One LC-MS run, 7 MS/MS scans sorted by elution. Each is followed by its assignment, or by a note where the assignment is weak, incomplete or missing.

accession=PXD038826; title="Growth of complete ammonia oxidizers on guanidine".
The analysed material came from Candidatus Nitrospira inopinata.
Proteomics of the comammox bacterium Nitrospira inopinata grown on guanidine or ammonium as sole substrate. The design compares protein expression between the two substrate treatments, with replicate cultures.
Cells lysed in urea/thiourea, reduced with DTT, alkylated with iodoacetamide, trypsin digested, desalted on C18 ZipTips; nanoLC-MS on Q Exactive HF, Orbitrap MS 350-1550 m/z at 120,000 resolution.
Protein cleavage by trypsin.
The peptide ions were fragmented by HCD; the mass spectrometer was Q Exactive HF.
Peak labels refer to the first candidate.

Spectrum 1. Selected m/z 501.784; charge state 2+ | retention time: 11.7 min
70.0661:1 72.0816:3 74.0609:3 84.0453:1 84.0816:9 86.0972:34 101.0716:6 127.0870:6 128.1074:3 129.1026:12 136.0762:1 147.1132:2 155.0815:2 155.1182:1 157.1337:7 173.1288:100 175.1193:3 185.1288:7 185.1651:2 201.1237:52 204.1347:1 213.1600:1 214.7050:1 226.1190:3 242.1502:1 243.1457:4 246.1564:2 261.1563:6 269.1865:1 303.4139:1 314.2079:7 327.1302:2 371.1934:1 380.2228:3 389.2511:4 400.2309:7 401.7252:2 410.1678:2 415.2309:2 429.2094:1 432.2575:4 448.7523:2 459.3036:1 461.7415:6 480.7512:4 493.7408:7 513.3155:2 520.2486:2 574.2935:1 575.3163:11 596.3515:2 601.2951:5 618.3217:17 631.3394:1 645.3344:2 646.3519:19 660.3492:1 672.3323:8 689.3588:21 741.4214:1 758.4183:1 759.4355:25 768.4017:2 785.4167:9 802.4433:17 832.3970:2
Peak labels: 72.0816 immonium V | 74.0609 a1 | 84.0453 immonium E-H2O | 84.0816 immonium K-NH3 | 86.0972 immonium L/I | 129.1026 y1-H2O | 147.1132 y1 | 157.1337 IA-CO internal | 173.1288 a2 | 185.1288 IA internal | 185.1651 VI-CO internal | 201.1237 b2 | 204.1347 y2 | 213.1600 VI internal | 242.1502 IAG internal | 243.1457 y3-H2O | 261.1563 y3 | 314.2079 b3 | 371.1934 IAGE internal | 401.7252 y8^2+ | 415.2309 y4-NH3 | 429.2094 AGEK(+43.01) internal | 432.2575 y4 | 601.2951 y6-NH3 | 618.3217 y6 | 672.3323 y7-NH3 | 689.3588 y7 | 785.4167 y8-NH3 | 802.4433 y8
Suggested sequence: TVIAGEK(+43.01)GGK, probability 90%

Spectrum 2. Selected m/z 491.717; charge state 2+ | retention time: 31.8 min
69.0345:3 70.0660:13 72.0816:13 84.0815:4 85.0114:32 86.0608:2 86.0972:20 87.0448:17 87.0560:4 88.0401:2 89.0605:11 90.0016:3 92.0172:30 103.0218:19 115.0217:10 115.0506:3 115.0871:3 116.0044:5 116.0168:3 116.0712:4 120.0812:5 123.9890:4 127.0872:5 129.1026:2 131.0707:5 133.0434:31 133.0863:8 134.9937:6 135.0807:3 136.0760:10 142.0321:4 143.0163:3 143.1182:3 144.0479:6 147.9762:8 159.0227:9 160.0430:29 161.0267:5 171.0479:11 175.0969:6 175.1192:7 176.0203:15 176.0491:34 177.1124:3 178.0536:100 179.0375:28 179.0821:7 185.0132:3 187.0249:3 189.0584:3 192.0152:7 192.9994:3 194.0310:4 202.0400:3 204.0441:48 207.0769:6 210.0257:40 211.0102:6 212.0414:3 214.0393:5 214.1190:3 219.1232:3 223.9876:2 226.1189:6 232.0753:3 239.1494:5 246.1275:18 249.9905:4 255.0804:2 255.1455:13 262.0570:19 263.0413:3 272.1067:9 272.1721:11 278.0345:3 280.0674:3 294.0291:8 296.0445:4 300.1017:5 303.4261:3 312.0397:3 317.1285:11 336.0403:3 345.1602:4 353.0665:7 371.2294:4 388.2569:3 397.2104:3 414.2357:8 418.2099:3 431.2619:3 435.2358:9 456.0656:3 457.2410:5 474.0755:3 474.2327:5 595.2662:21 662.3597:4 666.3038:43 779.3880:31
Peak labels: 70.0660 immonium P | 86.0972 immonium L/I | 133.0434 immonium C(cam) | 136.0760 immonium Y | 175.1192 y1 | 176.0491 a1 | 204.0441 b1 | 255.1455 y2-NH3 | 272.1721 y2 | 317.1285 b2 | 345.1602 IAC(+57.02) internal | 418.2099 y3-NH3 | 435.2358 y3 | 595.2662 y4 | 666.3038 y5 | 779.3880 y6
Suggested sequence: (+43.01)-C(+57.02)IAC(+57.02)YPR, probability 90%

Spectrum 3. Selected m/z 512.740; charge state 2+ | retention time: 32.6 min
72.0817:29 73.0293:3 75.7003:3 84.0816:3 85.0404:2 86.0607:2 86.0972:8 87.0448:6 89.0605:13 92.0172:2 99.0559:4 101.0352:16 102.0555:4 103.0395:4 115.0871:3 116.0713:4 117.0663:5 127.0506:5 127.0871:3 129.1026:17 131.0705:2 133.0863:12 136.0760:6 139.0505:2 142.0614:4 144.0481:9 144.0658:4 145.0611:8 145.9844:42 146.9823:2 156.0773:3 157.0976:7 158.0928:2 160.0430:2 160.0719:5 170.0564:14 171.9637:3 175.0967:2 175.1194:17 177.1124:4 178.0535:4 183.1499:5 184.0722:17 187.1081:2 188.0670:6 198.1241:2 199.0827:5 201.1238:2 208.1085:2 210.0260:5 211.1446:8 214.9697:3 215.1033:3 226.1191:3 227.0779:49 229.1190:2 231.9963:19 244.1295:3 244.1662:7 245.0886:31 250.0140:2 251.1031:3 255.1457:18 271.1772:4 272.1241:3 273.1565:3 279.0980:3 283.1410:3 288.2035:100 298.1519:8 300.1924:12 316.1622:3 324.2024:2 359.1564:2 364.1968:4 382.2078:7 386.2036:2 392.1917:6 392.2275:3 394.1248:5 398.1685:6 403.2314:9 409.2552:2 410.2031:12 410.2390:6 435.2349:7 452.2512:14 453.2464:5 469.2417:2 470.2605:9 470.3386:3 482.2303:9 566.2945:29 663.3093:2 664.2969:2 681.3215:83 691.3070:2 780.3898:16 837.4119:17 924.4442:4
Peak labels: 72.0817 immonium V | 86.0972 immonium L/I | 101.0352 b1 | 117.0663 SG-CO internal | 127.0506 SG-H2O internal | 129.1026 GV-CO internal | 136.0760 immonium Y | 145.0611 SG internal | 157.0976 GV internal | 158.0928 y1-NH3 | 160.0719 a2 | 170.0564 b2-H2O | 175.1194 y1 | 187.1081 VD-CO internal | 188.0670 b2 | 201.1238 DL-CO internal | 215.1033 VD internal | 226.1191 SGV-H2O internal | 227.0779 b3-H2O | 229.1190 DL internal | 244.1295 SGV internal | 245.0886 b3 | 251.1031 DY-CO internal | 271.1772 y2-NH3 | 272.1241 GVD internal | 279.0980 DY internal | 288.2035 y2 | 359.1564 SGVD internal | 386.2036 y3-NH3 | 394.1248 DYD internal | 403.2314 y3 | 410.2031 y7-H2O^2+ | 566.2945 y4 | 663.3093 y5-H2O | 664.2969 y5-NH3 | 681.3215 y5 | 780.3898 y6 | 837.4119 y7 | 924.4442 y8
Suggested sequence: (+43.01)-GSGVDYDLR, probability 90%

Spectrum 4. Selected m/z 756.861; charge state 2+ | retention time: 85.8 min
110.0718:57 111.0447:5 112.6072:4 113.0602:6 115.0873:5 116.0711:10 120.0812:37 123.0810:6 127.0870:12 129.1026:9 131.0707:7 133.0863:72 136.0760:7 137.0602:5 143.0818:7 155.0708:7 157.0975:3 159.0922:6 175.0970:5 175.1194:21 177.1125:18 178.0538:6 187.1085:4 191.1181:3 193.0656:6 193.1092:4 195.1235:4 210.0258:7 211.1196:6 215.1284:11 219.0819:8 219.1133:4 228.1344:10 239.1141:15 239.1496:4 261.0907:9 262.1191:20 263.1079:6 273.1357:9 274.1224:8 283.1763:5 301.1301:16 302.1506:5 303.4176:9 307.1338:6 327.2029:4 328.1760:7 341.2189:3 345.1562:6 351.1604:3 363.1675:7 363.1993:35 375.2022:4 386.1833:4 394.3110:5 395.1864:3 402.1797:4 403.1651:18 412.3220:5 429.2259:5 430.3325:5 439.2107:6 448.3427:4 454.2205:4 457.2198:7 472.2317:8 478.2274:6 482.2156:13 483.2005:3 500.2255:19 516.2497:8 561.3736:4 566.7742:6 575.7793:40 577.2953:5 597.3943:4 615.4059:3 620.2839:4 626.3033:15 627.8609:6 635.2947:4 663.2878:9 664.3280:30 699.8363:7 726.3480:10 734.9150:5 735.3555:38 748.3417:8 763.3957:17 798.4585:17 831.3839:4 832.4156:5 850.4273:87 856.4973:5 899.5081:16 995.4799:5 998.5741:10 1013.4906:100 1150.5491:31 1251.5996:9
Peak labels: 110.0718 immonium H | 120.0812 immonium F | 136.0760 immonium Y | 175.1194 y1 | 187.1085 SV internal | 211.1196 TH-CO internal | 239.1141 TH internal | 262.1191 b2 | 273.1357 HY-CO internal | 301.1301 HY internal | 345.1562 b3-H2O | 363.1675 b3 | 363.1993 y3 | 386.1833 FTH internal | 402.1797 THY internal | 472.2317 a4 | 478.2274 y4 | 482.2156 b4-H2O | 500.2255 b4 | 566.7742 y10-H2O^2+ | 575.7793 y10^2+ | 577.2953 y5 | 626.3033 y11^2+ | 635.2947 a5 | 663.2878 b5 | 664.3280 y6 | 699.8363 y12^2+ | 748.3417 prec-NH3^2+ | 763.3957 y7 | 831.3839 b7-H2O | 832.4156 y8-H2O | 850.4273 y8 | 995.4799 y9-H2O | 1013.4906 y9 | 1150.5491 y10 | 1251.5996 y11
Suggested sequence: (+43.01)-AFTHYSVSVDSTR, probability 85%

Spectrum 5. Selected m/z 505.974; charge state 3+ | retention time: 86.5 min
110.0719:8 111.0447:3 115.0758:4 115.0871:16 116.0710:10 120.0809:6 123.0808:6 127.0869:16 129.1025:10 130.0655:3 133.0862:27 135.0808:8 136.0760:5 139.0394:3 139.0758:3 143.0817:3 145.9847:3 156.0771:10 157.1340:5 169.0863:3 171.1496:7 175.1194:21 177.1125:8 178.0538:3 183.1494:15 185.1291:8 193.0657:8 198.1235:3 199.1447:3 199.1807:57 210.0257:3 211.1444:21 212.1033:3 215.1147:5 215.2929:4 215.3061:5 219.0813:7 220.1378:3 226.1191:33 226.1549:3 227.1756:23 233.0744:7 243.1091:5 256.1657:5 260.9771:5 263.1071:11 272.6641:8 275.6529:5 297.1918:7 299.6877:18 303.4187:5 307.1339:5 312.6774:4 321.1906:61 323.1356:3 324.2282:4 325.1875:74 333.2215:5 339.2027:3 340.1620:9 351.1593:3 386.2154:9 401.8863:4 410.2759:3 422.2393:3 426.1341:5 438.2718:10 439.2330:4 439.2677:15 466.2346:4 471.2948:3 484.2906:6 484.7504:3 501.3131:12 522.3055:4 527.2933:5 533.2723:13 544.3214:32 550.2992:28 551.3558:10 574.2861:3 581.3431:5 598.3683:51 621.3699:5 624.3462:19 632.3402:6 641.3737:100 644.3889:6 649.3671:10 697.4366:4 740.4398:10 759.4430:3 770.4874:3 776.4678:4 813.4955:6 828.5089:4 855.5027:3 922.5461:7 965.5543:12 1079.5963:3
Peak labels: 175.1194 y1 | 199.1807 a2 | 227.1756 b2 | 272.6641 y4^2+ | 312.6774 y5-NH3^2+ | 321.1906 y5^2+ | 324.2282 b3 | 325.1875 PLN internal | 340.1620 NPQ internal | 422.2393 PLNP internal | 438.2718 LPLN internal | 439.2330 NPQV internal | 527.2933 y4-NH3 | 544.3214 y4 | 550.2992 PLNPQ internal | 551.3558 b5 | 624.3462 y5-NH3 | 641.3737 y5 | 649.3671 PLNPQV internal | 740.4398 y6 | 759.4430 b7-NH3 | 776.4678 b7 | 965.5543 y8 | 1079.5963 y9
Suggested sequence: ILPLNPQVPPTK(+43.01)R, probability 90%

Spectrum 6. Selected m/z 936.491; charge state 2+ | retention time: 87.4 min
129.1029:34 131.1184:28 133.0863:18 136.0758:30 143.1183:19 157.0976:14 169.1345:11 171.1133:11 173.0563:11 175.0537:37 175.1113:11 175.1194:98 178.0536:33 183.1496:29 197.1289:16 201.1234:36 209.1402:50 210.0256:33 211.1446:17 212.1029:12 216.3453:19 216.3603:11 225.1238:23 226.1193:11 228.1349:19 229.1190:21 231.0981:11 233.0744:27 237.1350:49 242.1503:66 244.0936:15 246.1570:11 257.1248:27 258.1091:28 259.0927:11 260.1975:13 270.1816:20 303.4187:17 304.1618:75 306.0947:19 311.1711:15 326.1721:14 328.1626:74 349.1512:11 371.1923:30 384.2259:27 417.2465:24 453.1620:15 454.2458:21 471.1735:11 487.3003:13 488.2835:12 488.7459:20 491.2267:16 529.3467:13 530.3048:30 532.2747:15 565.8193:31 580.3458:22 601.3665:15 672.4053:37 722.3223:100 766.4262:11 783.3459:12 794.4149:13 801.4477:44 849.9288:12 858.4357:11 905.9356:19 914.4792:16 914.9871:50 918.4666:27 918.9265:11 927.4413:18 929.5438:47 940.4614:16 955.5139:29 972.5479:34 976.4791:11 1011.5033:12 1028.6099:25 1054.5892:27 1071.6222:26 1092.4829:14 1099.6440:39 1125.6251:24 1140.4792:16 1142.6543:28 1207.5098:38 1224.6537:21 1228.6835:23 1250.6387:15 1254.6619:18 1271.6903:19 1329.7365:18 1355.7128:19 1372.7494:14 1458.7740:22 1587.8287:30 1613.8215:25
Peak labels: no assignments
Suggested sequence: unassigned

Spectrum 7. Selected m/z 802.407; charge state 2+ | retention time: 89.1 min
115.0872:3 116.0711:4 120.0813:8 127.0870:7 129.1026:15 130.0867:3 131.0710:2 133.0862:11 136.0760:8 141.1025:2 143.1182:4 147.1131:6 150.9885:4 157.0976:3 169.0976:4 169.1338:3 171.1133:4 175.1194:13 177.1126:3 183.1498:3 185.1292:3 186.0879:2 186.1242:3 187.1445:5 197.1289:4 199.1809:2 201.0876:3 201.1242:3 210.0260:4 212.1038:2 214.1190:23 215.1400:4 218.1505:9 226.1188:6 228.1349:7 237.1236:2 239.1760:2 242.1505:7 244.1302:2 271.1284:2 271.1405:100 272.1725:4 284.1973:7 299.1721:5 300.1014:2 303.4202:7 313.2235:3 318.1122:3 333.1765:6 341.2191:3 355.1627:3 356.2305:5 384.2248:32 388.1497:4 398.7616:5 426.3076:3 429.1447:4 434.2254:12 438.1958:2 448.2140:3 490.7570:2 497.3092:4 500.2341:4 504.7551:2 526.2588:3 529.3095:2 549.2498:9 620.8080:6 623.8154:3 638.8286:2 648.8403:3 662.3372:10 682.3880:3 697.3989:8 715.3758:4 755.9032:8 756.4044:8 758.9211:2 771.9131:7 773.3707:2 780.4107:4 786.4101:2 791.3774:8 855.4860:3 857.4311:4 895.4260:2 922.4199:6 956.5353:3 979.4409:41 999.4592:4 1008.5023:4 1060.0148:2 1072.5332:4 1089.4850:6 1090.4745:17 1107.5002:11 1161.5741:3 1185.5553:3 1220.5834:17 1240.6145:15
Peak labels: 129.1026 y1-H2O | 130.0867 y1-NH3 | 143.1182 LG-CO internal | 147.1131 y1 | 171.1133 LG internal | 186.0879 QG internal | 186.1242 a2 | 201.1242 y2-NH3 | 214.1190 b2 | 218.1505 y2 | 242.1505 LQ internal | 271.1405 b3 | 284.1973 LGL internal | 299.1721 LQG internal | 300.1014 GME-H2O internal | 318.1122 GME internal | 333.1765 y3 | 356.2305 a4 | 384.2248 b4 | 434.2254 y4 | 497.3092 b5 | 549.2498 y5 | 662.3372 y6 | 682.3880 b7 | 773.3707 y7-H2O | 791.3774 y7 | 922.4199 y8 | 979.4409 y9 | 1089.4850 y10-H2O | 1090.4745 y10-NH3 | 1107.5002 y10 | 1220.5834 y11
Suggested sequence: (+43.01)-GLGLLQGMELDTDAK, probability 90%